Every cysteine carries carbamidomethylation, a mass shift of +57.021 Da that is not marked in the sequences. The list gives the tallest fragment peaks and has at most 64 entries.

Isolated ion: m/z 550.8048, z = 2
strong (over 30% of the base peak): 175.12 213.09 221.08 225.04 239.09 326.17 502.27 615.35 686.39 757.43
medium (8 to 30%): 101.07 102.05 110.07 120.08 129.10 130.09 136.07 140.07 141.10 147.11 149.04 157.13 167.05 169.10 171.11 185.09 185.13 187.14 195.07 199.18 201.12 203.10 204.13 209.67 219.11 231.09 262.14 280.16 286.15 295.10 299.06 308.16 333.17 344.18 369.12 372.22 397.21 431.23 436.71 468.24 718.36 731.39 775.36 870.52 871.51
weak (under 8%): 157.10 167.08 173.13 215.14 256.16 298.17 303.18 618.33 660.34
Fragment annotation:
* 175.12 = y1
* 303.18 = y2
* 431.23 = y3
* 502.27 = y4
* 615.35 = y5
* 686.39 = y6
* 757.43 = y7
* 870.52 = y8
* 231.09 = b2
* 344.18 = b3
* 286.15 = y2-NH3
* 213.09 = b2-H2O
* 326.17 = b3-H2O
* 397.21 = b4-H2O
* 468.24 = b5-H2O
* 102.05 = a1
* 203.10 = a2
* 157.13 = internal LA-CO
* 185.13 = internal LA
* 187.14 = internal TL-CO
* 215.14 = internal TL
* 256.16 = internal LAA
* 101.07 = Imm-Q
Best match: ETLAALAQQR
Chance of being right: 0.99
Modifications: none
Calculated monoisotopic mass: 1099.5986 Da
Mass error: -3.2 ppm
Bond coverage: 8 of 9
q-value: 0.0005
Measured neutral mass: 1099.595 Da
Stretches of unproven order: E1-T2

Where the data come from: The digest was prepared with trypsin. Tandem mass spectra were obtained on Q Exactive HF-X.